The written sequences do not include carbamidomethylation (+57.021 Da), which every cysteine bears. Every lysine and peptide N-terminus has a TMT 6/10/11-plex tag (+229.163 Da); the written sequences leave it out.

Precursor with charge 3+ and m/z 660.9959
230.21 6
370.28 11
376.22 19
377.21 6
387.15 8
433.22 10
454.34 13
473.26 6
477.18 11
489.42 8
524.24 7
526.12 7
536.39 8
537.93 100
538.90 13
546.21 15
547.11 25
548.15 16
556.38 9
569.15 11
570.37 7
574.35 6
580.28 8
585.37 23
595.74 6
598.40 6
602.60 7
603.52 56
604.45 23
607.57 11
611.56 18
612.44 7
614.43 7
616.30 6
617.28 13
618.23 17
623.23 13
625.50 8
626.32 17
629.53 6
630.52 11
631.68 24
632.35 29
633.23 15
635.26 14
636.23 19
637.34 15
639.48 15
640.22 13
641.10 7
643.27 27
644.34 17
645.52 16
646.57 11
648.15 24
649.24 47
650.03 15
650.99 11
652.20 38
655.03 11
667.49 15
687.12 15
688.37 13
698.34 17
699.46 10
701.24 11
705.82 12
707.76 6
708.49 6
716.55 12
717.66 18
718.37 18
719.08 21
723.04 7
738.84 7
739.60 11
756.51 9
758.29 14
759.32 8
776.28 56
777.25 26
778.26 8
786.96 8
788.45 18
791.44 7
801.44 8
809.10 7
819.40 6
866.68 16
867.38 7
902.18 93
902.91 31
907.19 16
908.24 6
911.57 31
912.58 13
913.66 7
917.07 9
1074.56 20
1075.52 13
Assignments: 387.15 (y3+ +HAC); 547.11 (y4+ +C); 648.15 (y5+ +T); 719.08 (y6+ +A); 776.28 (y7+ +G); 907.19 (y8+ +M); 454.34 (y8++); 626.32 (b4+); 911.57 (b7+ +LGD); 1074.56 (b8+ +Y); 537.93 (b8++); 603.52 (b9++ +M); 667.49 (b11++ +GA); 866.68 (b14++ +TCH); 902.18 (b15++ +A); 598.40 (a4+); 655.03 (precursor-H2O+++); 777.25 (y7+ iso1); 908.24 (y8+ iso1); 912.58 (b7+ iso1); 1075.52 (b8+ iso1)
Interpretation: VILALGDYMGATCHAC [0.99]
Monoisotopic mass: 1979.9470 Da
Precursor mass error: +9.5 ppm
Intensity explained: 37%
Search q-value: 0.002
Protein: Eukaryotic initiation factor 4A-II (EIF4A2, Q14240)
Position in protein: 120-135
Species: Homo sapiens
Cleavage: one end was not made by the enzyme
Order not fixed by the main ion series: V1-A4, L5-D7

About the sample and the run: The analysed material came from Homo sapiens. Experimental condition: material: formalin-fixed paraffin-embedded tumour tissue; clinical group: soft tissue sarcoma; mixed: 10 sarcoma patient samples plus pooled reference; fraction: high-pH fraction 05. The protease here was trypsin. MS instrument: Orbitrap Fusion Lumos | fragmentation: CID. Fragment masses are of low resolution, good to about 0.5 m/z.